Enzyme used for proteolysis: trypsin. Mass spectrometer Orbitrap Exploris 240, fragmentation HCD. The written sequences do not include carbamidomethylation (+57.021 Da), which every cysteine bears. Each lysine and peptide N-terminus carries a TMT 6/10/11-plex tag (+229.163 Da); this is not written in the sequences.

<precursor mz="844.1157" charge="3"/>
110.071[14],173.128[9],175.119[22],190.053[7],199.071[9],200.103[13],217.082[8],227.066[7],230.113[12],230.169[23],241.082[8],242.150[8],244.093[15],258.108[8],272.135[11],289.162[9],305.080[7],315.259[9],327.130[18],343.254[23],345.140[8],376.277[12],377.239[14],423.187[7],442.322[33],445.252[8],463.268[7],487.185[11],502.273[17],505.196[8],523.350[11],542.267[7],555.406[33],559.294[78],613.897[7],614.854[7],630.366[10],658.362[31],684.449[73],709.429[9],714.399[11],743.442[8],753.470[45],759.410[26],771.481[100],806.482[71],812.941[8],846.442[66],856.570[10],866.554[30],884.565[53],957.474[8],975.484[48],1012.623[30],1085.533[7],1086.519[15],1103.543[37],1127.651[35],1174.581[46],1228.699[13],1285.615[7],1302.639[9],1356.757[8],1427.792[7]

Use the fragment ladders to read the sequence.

The neutral mass is 2529.325 Da for the 3+ precursor at m/z 844.1157.

y series, C-terminal residue first, counted from water plus a proton (19.018):
y1 175.119: +156.101 = R
y2 289.162: +114.043 = N
y? 445.252: +156.090 = a gap consistent with R, or G + V
y? 502.273: +57.021 = G
y? 559.294: +57.021 = G
y? 658.362: +99.068 = V
y? 759.410: +101.048 = T
y? 846.442: +87.032 = S
y? 975.484: +129.042 = E
y? 1103.543: +128.059 = Q
y? 1174.581: +71.038 = A
y? 1302.639: +128.058 = Q
Last y ion to MH+: 1227.69 = a gap that this step does not resolve

Reading from the N-terminal end, the b series starts at a proton (1.007):
b1 343.254: +342.247 = L/I with the terminal +229.16
b2 442.322: +99.068 = V
b3 555.406: +113.084 = L/I
b4 684.449: +129.043 = E
b5 771.481: +87.032 = S
b6 884.565: +113.084 = L/I
b7 1012.623: +128.058 = Q
b8 1127.651: +115.028 = D
b9 1228.699: +101.048 = T
b10 1356.757: +128.058 = Q
b11 1427.792: +71.035 = A

Result: LVLESLQDTQAQESTVGG[156.090]NR, incomplete where a mass is shown. Leu and Ile weigh the same, so both are written L.

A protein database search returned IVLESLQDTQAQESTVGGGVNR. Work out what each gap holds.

156.090 Da is GV, whose residues add up to 156.090.
The whole peptide comes to 2529.324 Da, against 2529.325 measured.

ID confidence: confident
Fragment matches:
| m/z | ion |
|---|---|
| 175.12 | y1 |
| 199.07 | internal ES-H2O |
| 200.10 | internal QA |
| 217.08 | internal ES |
| 230.11 | internal TQ |
| 230.17 | cleaved tag |
| 242.15 | internal LQ |
| 244.09 | internal QD |
| 258.11 | internal QE |
| 272.14 | y2-NH3 |
| 289.16 | y2 |
| 315.26 | a1 |
| 327.13 | internal QDT-H2O |
| 343.25 | b1 |
| 345.14 | internal QDT |
| 442.32 | b2 |
| 445.25 | y4 |
| 502.27 | y5 |
| 542.27 | y6-NH3 |
| 555.41 | b3 |
| 559.29 | y6 |
| 658.36 | y7 |
| 684.45 | b4 |
| 753.47 | b5-H2O |
| 759.41 | y8 |
| 771.48 | b5 |
| 846.44 | y9 |
| 856.57 | a6 |
| 866.55 | b6-H2O |
| 884.57 | b6 |
| 957.47 | y10-H2O |
| 975.48 | y10 |
| 1012.62 | b7 |
| 1085.53 | y11-H2O |
| 1086.52 | y11-NH3 |
| 1103.54 | y11 |
| 1127.65 | b8 |
| 1174.58 | y12 |
| 1228.70 | b9 |
| 1285.62 | y13-NH3 |
| 1302.64 | y13 |
| 1356.76 | b10 |
| 1427.79 | b11 |